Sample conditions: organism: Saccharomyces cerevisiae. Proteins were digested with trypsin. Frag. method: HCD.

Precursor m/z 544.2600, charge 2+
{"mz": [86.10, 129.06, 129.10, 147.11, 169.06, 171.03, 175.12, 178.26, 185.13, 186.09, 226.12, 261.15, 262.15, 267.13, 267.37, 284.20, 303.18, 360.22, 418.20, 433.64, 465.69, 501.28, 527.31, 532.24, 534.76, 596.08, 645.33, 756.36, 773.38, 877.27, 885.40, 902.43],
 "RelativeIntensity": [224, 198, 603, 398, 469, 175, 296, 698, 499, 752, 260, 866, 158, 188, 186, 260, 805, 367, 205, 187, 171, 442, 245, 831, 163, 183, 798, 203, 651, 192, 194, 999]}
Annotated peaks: {"imm L/I": 86.10, "b_2-17": 169.06, "y_1": 175.12, "b_2": 186.09, "y_2": 303.18, "y_3": 418.20, "y_4": 532.24, "y_5": 645.33, "y_6-17": 756.36, "y_6": 773.38, "y_7-17": 885.40, "y_7": 902.43}
Candidate peptides: {"GQEQLNDQR": "secure"}
Modified residues: none | Chemical formula: C42H70N16O18 | Error: +0.0 ppm | Backbone bonds with an ion: 7 of 8 | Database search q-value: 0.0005